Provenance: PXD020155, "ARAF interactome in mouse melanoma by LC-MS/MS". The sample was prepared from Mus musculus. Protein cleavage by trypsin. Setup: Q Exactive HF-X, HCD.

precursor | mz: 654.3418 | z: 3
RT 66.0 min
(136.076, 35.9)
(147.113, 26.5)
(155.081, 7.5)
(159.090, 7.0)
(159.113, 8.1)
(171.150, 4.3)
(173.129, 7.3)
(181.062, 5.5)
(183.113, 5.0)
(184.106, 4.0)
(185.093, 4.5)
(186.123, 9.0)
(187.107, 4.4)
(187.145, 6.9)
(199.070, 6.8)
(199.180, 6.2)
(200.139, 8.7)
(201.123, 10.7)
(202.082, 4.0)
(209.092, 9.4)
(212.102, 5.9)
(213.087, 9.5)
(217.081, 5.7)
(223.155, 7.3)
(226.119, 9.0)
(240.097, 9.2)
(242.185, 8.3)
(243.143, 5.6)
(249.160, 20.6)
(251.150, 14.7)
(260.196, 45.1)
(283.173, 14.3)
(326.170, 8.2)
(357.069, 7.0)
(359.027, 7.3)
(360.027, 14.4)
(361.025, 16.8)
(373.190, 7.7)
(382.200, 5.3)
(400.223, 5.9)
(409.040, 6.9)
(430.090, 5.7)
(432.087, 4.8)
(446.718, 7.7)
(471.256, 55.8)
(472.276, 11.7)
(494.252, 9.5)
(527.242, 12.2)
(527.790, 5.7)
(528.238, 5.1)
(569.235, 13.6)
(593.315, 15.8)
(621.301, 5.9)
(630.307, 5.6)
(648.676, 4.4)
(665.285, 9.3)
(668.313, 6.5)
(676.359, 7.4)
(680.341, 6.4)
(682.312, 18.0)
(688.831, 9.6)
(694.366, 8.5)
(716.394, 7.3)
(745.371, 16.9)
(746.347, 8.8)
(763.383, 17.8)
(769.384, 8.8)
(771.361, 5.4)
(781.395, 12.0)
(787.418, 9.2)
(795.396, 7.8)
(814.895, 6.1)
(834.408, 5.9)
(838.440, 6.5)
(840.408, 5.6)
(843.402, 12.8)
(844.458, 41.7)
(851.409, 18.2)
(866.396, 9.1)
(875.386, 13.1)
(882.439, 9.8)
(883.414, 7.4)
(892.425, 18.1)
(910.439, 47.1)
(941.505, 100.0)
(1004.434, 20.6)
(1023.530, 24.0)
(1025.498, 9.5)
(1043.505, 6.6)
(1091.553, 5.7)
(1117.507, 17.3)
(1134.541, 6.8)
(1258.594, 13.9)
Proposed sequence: RISEMEEELKMLPDLK
Posterior probability: 99%
Theoretical neutral mass: 1960.0009 Da; Mass error: +1.3 ppm; Share of listed intensity explained: 18%; From protein: Protein phosphatase 1 regulatory subunit 12A (Ppp1r12a, Q9DBR7); Residues: 992-1007
Fragment ions:
y1 147.113
y2-18 242.185
y2 260.196
y4 472.276
b11^2 688.831
y6 716.394
b12^2 745.371
b6 746.347
b14^2 851.409
b7 875.386
b8 1004.434
b9 1117.507